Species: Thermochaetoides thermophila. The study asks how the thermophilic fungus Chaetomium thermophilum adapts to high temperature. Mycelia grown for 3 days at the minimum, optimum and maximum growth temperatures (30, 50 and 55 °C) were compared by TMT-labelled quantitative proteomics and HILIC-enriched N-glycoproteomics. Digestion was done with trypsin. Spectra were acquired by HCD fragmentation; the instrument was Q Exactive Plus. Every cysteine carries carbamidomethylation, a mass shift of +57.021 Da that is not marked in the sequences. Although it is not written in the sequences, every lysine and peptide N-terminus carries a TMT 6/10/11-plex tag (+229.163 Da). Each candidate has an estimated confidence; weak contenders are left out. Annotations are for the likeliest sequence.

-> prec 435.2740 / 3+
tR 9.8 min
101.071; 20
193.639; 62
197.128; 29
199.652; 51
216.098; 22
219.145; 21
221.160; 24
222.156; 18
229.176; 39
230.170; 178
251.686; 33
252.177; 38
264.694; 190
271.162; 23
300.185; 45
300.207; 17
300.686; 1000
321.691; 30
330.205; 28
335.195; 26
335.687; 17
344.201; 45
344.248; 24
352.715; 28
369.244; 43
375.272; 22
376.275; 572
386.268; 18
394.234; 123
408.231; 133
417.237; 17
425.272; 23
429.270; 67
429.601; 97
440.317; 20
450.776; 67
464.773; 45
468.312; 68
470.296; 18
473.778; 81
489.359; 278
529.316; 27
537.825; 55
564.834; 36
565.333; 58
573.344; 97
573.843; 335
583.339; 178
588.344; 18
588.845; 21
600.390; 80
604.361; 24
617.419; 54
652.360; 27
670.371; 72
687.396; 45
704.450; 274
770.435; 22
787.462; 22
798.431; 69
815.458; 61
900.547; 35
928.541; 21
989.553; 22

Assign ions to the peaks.
101.07: immonium Q | 193.64: b1++ | 216.10: int(SQ) | 230.17: intact tag | 300.69: b3++ | 335.20: b4-H2O++ | 335.69: b4-NH3++ | 344.20: b4++ | 376.28: y1 | 386.27: b1 | 408.23: b5++ | 429.27: parent-H2O+++ | 429.60: parent-NH3+++ | 464.77: b6++ | 468.31: b2-NH3 | 489.36: y2 | 583.34: b3-NH3 | 600.39: y3-NH3 | 617.42: y3 | 670.37: b4-NH3 | 687.40: b4 | 704.45: y4 | 787.46: a5 | 798.43: b5-NH3 | 815.46: b5 | 900.55: a6 | 928.54: b6

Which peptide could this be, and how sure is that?
RVDSQIK 0.99

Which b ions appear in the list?
b1, b3, b4, b5 and b6.

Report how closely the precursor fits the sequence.
Against the calculated m/z of 435.2748, the error is -1.8 ppm.